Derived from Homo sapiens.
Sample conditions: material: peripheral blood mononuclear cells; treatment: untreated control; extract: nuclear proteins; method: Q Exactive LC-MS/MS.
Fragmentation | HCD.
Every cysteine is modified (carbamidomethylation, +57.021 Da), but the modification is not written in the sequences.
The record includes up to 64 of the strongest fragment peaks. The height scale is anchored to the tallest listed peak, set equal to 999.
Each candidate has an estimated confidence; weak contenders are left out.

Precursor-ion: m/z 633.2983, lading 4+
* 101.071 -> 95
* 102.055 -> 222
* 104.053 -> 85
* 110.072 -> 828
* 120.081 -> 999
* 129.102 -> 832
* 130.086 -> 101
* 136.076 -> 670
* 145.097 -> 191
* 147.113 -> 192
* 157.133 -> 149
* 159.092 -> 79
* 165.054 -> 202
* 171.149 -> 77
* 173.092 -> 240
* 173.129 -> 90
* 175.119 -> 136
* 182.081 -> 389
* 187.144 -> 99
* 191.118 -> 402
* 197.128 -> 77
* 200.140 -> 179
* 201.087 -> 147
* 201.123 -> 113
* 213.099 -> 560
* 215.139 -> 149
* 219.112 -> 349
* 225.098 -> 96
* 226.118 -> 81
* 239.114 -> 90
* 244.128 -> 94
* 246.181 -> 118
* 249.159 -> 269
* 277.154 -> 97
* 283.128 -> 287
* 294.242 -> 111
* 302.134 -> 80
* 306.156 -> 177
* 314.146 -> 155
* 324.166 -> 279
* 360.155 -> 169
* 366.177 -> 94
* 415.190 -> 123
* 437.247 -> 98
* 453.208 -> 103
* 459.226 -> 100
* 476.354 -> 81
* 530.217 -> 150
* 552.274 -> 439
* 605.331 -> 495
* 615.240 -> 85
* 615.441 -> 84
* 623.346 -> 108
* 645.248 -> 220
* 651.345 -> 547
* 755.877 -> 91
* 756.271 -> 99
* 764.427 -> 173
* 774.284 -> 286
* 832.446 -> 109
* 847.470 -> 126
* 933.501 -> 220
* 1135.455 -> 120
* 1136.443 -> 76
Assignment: VSHIDVITAEMAKDFVEDDTTHG
Estimated probability: 0.99
Runners-up: none
Modified residues: none; Elemental formula: C108H168N28O40S; Monoisotopic mass: 2529.1693 Da; Share of listed intensity explained: 55%; Source protein: Structural maintenance of chromosomes protein 3 (SMC3, Q9UQE7); Stretches of unproven order: V1-H3, T8-K13, F15-V16, H22-G23
Fragment ions:
- y2, 213.10
- y3, 314.15
- y4, 415.19
- y5, 530.22
- y6, 645.25
- y7, 774.28
- y10, 1135.46
- b3, 324.17
- b4, 437.25
- b5, 552.27
- b6, 651.35
- b7, 764.43
- b14(2+), 755.88
- y7-H2O, 756.27
- b3-H2O, 306.16
- b8-H2O, 847.47
- a6, 623.35
- internal TA-CO, 145.10
- internal TA, 173.09
- internal IT-CO, 187.14
- internal IT-H2O, 197.13
- internal AK, 200.14
- internal AE, 201.09
- internal IT, 215.14
- internal SH, 225.10
- internal TH, 239.11
- internal KD, 244.13
- internal TAE, 302.13
- internal HID, 366.18
- internal SHID, 453.21
- imm E, 102.06
- imm M, 104.05
- imm H, 110.07
- imm F, 120.08